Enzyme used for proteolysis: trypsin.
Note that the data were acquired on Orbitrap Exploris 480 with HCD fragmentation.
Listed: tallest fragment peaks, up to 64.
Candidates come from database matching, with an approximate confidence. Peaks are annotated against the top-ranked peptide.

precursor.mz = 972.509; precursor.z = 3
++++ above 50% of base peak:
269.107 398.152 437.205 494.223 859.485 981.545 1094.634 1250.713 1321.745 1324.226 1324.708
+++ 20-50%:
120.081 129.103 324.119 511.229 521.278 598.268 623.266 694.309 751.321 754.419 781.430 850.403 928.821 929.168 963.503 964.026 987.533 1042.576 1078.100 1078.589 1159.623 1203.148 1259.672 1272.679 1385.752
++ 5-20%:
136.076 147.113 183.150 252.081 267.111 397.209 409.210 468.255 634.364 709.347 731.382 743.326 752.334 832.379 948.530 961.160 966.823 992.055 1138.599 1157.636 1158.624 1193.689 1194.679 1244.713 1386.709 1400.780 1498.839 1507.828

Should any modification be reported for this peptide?
No, there is none to report.

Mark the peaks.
{"y(6)": 731.382, "y(8) +KQ": 987.533, "y(10) +AV": 1157.636, "y(11) +D": 1272.679, "y(12) +L": 1385.752, "y(13) +I": 1498.839, "y(17)^2": 948.530, "y(18)^2 +S": 992.055, "y(19)^2 +T": 1042.576, "y(20)^2 +A": 1078.100, "y(21)^2 +Y": 1159.623, "y(22)^2 +S": 1203.148, "y(23)^2 +L": 1259.672, "y(24)^2 +E": 1324.226, "b(2) +MH": 269.107, "b(3) +E": 398.152, "b(4) +L": 511.229, "b(5) +S": 598.268, "b(7) +YA": 832.379, "b(13)^2": 709.347, "b(6)-H2O": 743.326, "p-NH3^3": 966.823, "Y immonium": 136.076}

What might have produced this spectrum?
1. MHELSYATSVLNAILDAVKQQEELGR (confident)

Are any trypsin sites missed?
Yes: after K19 (1 in all).

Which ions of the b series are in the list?
b2, b3, b4, b5, b7 and b13.

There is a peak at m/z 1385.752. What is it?
The ion at m/z 1385.752 is y(12), corresponding to the last 12 residues (LDAVKQQEELGR), charge 1+.